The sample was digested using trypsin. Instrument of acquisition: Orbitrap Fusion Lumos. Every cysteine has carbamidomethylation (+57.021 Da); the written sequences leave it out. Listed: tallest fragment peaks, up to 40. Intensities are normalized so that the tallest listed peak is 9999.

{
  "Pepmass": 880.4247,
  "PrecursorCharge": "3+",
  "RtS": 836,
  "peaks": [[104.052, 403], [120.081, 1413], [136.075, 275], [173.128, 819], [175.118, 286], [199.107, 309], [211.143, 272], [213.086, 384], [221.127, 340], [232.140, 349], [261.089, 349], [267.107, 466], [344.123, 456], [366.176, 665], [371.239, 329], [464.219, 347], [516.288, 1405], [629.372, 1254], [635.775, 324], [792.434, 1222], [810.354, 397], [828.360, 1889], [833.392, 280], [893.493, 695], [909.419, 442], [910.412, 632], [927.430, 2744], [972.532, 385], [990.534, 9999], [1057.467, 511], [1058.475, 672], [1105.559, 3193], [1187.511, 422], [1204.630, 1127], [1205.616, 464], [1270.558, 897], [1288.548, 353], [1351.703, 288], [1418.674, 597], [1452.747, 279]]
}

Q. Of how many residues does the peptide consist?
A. Residue count: 23.

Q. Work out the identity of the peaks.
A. {"175.118": "y1 +R", "232.140": "y2 +G", "516.288": "y5 +GNI", "629.372": "y6 +I", "792.434": "y7 +Y", "990.534": "y9 +PT", "1105.559": "y10 +D", "1204.630": "y11 +V", "1351.703": "y12 +F", "1452.747": "y13 +T", "267.107": "b2 +EH", "366.176": "b3 +V", "828.360": "b7", "927.430": "b8 +V", "464.219": "b8++", "1058.475": "b9 +M", "1187.511": "b10 +E", "1288.548": "b11 +T", "972.532": "y9-H2O", "810.354": "b7-H2O", "909.419": "b8-H2O", "1270.558": "b11-H2O", "635.775": "b11-H2O++", "199.107": "internal-PT", "213.086": "internal-DP", "261.089": "internal-ME", "104.052": "imm M", "120.081": "imm F", "136.075": "imm Y"}

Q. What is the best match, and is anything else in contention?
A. EHVYNGQVMETFVDPTYIGNIGR, very high

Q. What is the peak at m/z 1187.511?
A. At m/z 1187.511: b10, corresponding to the first 10 residues (EHVYNGQVME), charge 1+.

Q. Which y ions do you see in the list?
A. y1, y2, y5, y6, y7, y9, y10, y11, y12 and y13.